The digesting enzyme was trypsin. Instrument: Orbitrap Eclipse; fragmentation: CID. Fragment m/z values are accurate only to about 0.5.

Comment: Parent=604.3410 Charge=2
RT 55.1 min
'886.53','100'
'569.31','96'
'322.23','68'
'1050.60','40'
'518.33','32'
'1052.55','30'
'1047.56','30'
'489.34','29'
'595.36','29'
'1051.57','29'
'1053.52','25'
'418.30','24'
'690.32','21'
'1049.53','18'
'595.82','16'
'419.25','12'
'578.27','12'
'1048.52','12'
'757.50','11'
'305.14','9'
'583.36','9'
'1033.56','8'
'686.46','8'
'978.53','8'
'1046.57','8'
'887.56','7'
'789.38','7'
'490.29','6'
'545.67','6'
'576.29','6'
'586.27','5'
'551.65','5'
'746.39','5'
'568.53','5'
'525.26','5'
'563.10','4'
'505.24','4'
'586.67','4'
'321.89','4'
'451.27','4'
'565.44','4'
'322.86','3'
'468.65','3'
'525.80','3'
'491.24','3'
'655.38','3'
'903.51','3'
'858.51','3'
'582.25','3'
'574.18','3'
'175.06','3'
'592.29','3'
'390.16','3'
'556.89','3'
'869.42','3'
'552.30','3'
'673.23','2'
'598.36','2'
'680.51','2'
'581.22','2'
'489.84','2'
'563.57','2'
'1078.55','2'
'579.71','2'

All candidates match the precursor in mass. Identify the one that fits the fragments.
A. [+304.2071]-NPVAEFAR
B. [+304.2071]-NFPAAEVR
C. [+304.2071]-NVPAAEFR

Answer: C, [+304.2071]-NVPAAEFR.

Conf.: 0.99
Fragment ions: 175.06 -> y1 | 305.14 -> y2-NH3 | 322.23 -> y2 | 419.25 -> b1 | 451.27 -> y3 | 505.24 -> y4-NH3 | 518.33 -> b2 | 576.29 -> y5-NH3 | 595.36 -> precursor-H2O^2+ | 598.36 -> b3-NH3 | 686.46 -> b4 | 690.32 -> y6 | 757.50 -> b5 | 789.38 -> y7 | 858.51 -> a6 | 869.42 -> b6-NH3 | 886.53 -> b6 | 887.56 -> b6 13C | 1033.56 -> b7